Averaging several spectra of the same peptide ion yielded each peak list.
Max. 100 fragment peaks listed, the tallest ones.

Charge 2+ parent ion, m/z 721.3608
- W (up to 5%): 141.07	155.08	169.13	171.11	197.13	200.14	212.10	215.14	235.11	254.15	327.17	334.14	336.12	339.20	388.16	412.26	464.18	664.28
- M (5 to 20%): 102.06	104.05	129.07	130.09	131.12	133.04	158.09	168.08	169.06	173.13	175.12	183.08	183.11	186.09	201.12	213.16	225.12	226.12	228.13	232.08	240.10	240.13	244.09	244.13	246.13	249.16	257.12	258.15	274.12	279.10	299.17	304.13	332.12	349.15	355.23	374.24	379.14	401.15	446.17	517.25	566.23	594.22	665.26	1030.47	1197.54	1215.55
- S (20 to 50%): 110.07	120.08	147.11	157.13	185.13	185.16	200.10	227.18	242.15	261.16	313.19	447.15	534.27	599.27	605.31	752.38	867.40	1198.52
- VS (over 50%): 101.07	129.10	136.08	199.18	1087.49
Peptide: LLQGYDFAC(+57.02)LNK 99%
Elemental formula: C65H100N16O19S | Intensity explained: 65% | Cleavages seen: 10 of 11 | Protein match: Tyrosine--tRNA ligase (tyrS, P0AGJ9)
Peaks accounted for:
101.07 immonium Q
120.08 immonium F
129.10 y1-H2O
130.09 y1-NH3
133.04 immonium C(cam)
136.08 immonium Y
147.11 y1
158.09 int(QG-CO)
186.09 int(QG)
199.18 a2
200.14 int(LN-CO)
227.18 b2
228.13 int(LN)
232.08 int(AC(+57.02))
242.15 int(LQ)
244.13 y2-NH3
246.13 int(C(+57.02)L-CO)
261.16 y2
274.12 int(C(+57.02)L)
279.10 int(YD)
299.17 int(LQG)
334.14 int(DFA)
336.12 int(GYD)
349.15 int(QGY)
355.23 b3
374.24 y3
379.14 int(FAC(+57.02))
388.16 int(C(+57.02)LN)
412.26 b4
464.18 int(QGYD)
517.25 y4-NH3
534.27 y4
599.27 y10-H2O++
605.31 y5
752.38 y6
867.40 y7
1030.47 y8
1087.49 y9
1197.54 y10-H2O
1198.52 y10-NH3
1215.55 y10

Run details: Taxon: Escherichia coli. The data were collected using HCD fragmentation.